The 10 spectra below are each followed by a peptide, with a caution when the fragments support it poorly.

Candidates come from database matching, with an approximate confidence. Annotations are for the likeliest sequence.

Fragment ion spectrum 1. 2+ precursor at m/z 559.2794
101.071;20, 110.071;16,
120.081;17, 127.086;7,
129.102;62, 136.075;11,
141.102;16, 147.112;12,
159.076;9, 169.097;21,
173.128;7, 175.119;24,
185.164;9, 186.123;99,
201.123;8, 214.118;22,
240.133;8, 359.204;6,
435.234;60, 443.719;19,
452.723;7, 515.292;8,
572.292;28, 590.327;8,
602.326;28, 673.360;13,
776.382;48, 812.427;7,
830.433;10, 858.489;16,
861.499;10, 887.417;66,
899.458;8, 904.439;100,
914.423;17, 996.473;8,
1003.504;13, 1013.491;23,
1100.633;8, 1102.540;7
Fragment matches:
101.071 → imm Q
110.071 → imm H
120.081 → imm F
136.075 → imm Y
175.119 → y1
186.123 → a2
214.118 → b2
435.234 → y3
452.723 → y7++
572.292 → y4
776.382 → y6
887.417 → y7-NH3
904.439 → y7
1003.504 → y8
What it could be: {"NVQGFHPYR": "99%"}
Formula: C51H72N16O13
Calculated monoisotopic mass: 1116.5465 Da
Backbone bonds with an ion: 6 of 8
Specificity: one end was not made by the enzyme

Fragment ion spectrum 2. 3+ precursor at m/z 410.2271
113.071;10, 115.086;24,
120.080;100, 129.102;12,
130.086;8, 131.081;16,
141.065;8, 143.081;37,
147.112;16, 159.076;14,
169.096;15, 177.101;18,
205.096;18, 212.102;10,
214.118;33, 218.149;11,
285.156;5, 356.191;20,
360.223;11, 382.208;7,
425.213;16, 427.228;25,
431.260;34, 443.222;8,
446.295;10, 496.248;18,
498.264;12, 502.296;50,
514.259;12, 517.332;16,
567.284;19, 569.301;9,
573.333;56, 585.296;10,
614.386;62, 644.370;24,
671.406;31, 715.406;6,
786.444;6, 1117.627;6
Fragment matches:
115.086 → a2
143.081 → b2
212.102 → b3-H2O
425.213 → b6-H2O
443.222 → b6
496.248 → b7-H2O
514.259 → b7
585.296 → y6-NH3
715.406 → y7
786.444 → y8
What it could be: {"AASAAAALAPSATR": "55%", "AASAAAAALPSATR": "5%"}
Two adjacent residues could be the other way round.

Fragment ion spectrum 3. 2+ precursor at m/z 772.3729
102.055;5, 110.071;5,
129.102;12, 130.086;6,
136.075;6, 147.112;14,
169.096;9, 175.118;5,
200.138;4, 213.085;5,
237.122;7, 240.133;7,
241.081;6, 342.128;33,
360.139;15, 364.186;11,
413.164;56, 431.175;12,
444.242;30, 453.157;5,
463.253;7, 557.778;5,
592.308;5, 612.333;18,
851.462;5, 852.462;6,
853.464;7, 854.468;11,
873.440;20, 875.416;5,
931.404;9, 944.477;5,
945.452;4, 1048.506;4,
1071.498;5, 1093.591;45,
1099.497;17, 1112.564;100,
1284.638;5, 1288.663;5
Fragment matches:
102.055 → imm E
129.102 → y1-H2O
130.086 → y1-NH3
136.075 → imm Y
147.112 → y1
237.122 → a2
1048.506 → y10
What it could be: {"TYETATESALQNSK at M+1": "50%", "QTSRSFASAAAFGDK": "15%"}
The fragments do not clearly separate these candidates.

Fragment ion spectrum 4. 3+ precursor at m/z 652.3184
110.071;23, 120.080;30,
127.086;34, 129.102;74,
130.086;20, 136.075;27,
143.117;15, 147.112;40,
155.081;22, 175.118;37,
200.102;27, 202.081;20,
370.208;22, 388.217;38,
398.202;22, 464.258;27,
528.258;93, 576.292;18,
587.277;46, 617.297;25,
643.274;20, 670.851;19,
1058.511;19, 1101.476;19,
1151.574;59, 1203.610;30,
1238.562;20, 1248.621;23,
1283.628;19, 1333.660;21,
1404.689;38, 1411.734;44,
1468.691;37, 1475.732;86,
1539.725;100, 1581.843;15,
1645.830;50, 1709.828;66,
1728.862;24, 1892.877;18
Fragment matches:
129.102 → y1-H2O
130.086 → y1-NH3
147.112 → y1
398.202 → b5-H2O
1333.660 → y11-CH4SO
1404.689 → y12-CH4SO
1468.691 → y12
1475.732 → y13-CH4SO
1539.725 → y13
1645.830 → y15-CH4SO
1709.828 → y15
What it could be: {"SGTGIAAMSVM(+15.99)RPEQIM(+31.99)K": "15%", "SGTGIAAM(+15.99)SVM(+31.99)RPEQIMK": "10%", "SGTGIAAM(+15.99)SVMRPEQIM(+31.99)K": "5%"}
The peaks do not settle the modification site.

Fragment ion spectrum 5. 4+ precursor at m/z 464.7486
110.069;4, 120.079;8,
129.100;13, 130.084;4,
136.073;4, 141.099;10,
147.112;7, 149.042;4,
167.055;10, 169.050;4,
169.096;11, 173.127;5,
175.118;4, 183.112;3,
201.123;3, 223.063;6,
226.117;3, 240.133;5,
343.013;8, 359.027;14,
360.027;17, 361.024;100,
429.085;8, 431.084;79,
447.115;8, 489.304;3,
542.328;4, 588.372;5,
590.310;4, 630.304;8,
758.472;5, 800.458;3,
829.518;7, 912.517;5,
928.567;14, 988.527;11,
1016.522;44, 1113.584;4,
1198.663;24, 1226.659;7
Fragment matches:
120.079 → imm F
130.084 → y1-NH3
147.112 → y1
630.304 → y5
988.527 → a9
1016.522 → b9
1113.584 → b10
1198.663 → a11
1226.659 → b11
What it could be: {"LREFEGR(+14.02)GGPLPQEEK": "20%", "LR(+14.02)EFEGRGGPLPQEEK": "20%"}
The peaks do not settle the modification site.

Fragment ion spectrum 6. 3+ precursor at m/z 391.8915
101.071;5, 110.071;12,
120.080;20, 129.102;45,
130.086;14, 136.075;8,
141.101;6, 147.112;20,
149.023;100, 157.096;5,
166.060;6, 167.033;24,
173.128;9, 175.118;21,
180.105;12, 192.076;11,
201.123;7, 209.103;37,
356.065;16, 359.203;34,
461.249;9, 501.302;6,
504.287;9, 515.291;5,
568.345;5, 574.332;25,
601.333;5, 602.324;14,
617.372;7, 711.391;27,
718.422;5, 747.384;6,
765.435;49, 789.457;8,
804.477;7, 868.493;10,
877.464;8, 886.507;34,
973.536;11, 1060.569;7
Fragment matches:
175.118 → y1
180.105 → y3++
359.203 → y3
501.302 → b5
515.291 → y5
602.324 → y6
What it could be: {"KASTLASGVPSR": "90%"}
Formula: C49H88N16O17
Calculated monoisotopic mass: 1172.6513 Da
Backbone bonds with an ion: 5 of 11
Specificity: one end was not made by the enzyme

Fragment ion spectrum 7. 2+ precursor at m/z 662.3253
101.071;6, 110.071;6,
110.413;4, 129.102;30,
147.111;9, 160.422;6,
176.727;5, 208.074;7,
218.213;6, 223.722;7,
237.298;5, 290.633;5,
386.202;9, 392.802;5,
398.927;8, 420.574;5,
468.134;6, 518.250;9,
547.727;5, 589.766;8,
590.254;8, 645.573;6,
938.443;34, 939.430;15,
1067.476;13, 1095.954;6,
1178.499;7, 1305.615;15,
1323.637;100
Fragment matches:
101.071 → imm Q
110.071 → imm H
129.102 → y1-H2O
147.111 → y1
386.202 → b3
518.250 → y5
589.766 → y10-NH3++
938.443 → y8
1067.476 → y9
1178.499 → y10-NH3
1323.637 → parent
What it could be: {"KQEPWHGENAK": "85%"}
Formula: C58H86N18O18
Calculated monoisotopic mass: 1322.6367 Da
Backbone bonds with an ion: 4 of 10
Specificity: one end was not made by the enzyme

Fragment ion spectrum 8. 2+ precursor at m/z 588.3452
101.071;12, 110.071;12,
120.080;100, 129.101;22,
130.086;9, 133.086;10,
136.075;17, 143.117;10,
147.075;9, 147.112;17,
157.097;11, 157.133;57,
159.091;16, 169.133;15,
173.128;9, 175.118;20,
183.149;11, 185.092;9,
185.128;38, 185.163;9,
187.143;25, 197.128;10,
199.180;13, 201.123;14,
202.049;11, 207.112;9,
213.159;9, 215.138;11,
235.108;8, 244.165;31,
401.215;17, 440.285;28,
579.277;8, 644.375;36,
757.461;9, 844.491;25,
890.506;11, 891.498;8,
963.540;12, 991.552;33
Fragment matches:
120.080 → imm F
129.101 → y1-H2O
130.086 → y1-NH3
147.112 → y1
157.133 → a2
169.133 → internal PV-CO
173.128 → internal SI-CO
185.128 → b2
197.128 → internal PV
201.123 → internal SI
207.112 → internal FS-CO
235.108 → internal FS
244.165 → y2
401.215 → b4-H2O
440.285 → y4
644.375 → y6
757.461 → y7
844.491 → y8
991.552 → y9
What it could be: {"ALFSIGFPVPK": "99%"}
Formula: C59H90N12O13
Calculated monoisotopic mass: 1174.6750 Da
Backbone bonds with an ion: 7 of 10

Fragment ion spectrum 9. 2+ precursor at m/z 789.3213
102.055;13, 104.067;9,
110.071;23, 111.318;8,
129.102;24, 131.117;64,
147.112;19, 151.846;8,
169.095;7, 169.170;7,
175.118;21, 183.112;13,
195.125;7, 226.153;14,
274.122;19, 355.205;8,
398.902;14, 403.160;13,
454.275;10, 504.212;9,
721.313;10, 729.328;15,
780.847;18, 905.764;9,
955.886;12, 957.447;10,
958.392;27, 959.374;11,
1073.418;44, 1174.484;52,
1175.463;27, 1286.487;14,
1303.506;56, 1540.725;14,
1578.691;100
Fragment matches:
102.055 → imm E
110.071 → imm H
129.102 → y1-H2O
147.112 → y1
274.122 → b2
355.205 → y3
403.160 → b3
454.275 → y4
504.212 → b4
729.328 → y6
958.392 → y8
1073.418 → y9
1174.484 → y10
1286.487 → y11-NH3
1303.506 → y11
What it could be: {"LC(+57.02)ETDNDDC(+57.02)VAHK at M+1": "99%"}
Formula: C61H97N19O26S2
Calculated monoisotopic mass: 1575.6294 Da
Backbone bonds with an ion: 8 of 12

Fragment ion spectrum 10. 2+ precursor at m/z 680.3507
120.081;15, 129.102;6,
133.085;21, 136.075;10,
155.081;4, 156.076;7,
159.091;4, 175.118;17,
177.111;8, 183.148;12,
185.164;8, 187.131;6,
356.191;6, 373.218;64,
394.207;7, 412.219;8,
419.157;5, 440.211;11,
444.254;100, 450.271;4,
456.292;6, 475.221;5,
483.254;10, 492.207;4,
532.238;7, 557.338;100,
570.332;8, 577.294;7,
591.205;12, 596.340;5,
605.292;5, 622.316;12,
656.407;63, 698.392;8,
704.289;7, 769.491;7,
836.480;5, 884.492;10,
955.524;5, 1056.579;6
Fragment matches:
155.081 → internal GP
175.118 → y1
356.191 → y3-NH3
373.218 → y3
412.219 → a5
419.157 → internal GPIC(+47.98)
440.211 → b5
444.254 → y4
475.221 → internal PIC(+47.98)L
557.338 → y5
591.205 → b6
656.407 → y6
704.289 → b7
769.491 → y7
What it could be: {"GDGPIC(+47.98)LVLAPTR": "85%"}
Formula: C57H98N16O20S
Calculated monoisotopic mass: 1358.6864 Da
Backbone bonds with an ion: 7 of 12

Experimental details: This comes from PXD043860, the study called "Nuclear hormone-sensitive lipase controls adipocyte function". Sample from Homo sapiens. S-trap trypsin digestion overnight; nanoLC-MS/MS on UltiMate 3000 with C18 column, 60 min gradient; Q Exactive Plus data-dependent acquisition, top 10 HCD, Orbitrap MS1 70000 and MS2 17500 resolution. The protease here was trypsin. The software merged each recognised isotope cluster into one peak at charge 1.